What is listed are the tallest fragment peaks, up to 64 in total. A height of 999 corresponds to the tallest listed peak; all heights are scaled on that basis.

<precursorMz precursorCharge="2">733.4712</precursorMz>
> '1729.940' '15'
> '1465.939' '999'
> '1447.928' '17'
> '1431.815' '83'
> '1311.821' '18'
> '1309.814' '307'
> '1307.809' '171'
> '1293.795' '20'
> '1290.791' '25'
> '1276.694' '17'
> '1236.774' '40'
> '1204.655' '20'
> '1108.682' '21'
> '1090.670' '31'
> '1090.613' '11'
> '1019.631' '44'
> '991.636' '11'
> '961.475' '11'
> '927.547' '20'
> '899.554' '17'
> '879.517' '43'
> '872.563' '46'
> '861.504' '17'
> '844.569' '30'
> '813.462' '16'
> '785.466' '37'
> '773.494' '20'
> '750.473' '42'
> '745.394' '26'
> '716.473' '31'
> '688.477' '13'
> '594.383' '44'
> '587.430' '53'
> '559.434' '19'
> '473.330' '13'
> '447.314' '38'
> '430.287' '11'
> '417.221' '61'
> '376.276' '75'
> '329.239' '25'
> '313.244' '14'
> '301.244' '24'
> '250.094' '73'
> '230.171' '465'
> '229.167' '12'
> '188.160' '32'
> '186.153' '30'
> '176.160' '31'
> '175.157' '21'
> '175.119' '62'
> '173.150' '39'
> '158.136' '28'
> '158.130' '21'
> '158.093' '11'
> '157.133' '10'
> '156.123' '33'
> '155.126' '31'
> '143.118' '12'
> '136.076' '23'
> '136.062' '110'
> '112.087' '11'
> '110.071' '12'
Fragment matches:
* 376.276 = y1
* 447.314 = y2
* 594.383 = y3
* 750.473 = y5
* 879.517 = y6
* 587.430 = b1
* 716.473 = b2
* 773.494 = b3
* 872.563 = b4
* 1019.631 = b5
* 1090.670 = b6
* 430.287 = y2-NH3
* 861.504 = y6-H2O
* 559.434 = a1
* 688.477 = a2
* 844.569 = a4
* 991.636 = a5
* 1465.939 = p
* 230.171 = intact tag
Assignment: [TMT6plex]-K[TMT6plex]EGVFAK[TMT6plex]
Posterior probability: 90%
Precursor mass error: +0.4 ppm; Intensity explained: 55%; Bonds covered: 6 of 6; Protein: Fatty acid synthase (FASN, P49327); Protein positions: 667-673; Species: Homo sapiens; Neutral mass: 1464.928 Da

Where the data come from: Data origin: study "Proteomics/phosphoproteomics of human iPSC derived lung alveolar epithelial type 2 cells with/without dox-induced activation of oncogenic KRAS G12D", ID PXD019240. The material is from Homo sapiens. Sample details: strain: iPSC line with NKX2-1 GFP and SFTPC tdTomato reporters; material: iPSC-derived alveolar epithelial type 2 cells; genotype: doxycycline-inducible KRAS G12D in AAVS1; extract: whole proteome; tmt mix: doxycycline vs vehicle. Enzymatic digestion was performed using trypsin. Spectrometer: Q Exactive HF-X. The software merged each recognised isotope cluster into one peak at charge 1.